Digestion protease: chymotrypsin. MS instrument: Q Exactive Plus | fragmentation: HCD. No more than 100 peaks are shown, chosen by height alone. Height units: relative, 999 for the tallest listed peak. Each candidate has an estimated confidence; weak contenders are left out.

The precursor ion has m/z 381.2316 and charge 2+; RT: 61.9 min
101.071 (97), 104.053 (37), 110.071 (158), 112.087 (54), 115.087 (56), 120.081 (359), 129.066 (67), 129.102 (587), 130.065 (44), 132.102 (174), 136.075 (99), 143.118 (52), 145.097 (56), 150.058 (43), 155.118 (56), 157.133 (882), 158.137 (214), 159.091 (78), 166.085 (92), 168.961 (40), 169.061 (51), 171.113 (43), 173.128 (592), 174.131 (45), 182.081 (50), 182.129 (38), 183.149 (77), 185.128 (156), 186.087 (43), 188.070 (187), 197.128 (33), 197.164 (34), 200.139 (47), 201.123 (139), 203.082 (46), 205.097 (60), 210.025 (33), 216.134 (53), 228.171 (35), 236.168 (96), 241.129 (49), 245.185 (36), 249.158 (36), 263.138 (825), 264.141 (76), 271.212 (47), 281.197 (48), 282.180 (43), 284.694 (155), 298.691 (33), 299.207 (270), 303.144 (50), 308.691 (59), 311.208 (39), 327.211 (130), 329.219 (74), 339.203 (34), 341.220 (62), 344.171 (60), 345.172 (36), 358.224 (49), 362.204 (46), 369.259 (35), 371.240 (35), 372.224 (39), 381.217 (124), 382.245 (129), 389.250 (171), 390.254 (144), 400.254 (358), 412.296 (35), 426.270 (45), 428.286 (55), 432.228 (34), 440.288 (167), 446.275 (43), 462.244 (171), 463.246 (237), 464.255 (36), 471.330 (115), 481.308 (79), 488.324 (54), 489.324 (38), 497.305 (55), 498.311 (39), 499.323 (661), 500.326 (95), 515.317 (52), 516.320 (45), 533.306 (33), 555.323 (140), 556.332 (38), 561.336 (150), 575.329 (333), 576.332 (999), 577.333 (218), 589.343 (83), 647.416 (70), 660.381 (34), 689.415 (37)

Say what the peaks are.
y1	166.085
y2	263.138
y3	362.204
y5	561.336
b2	201.123
b3	329.219
b4	400.254
b5	499.323
b6++	298.691
b3-H2O	311.208
b5-H2O	481.308
a2	173.128
a5	471.330
precursor-H2O++	372.224
internal-KAV	299.207
imm(F)	120.081
a2 isotope	174.131
y2 isotope	264.141
b5 isotope	500.326

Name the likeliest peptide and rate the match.
SIKAVPF [very likely]

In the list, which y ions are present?
y1, y2, y3 and y5.

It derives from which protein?
ADP-ribosylation factor-like protein 15 (ARL15, Q9NXU5), residues 67 to 73.

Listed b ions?
b2, b3, b4, b5 and b6.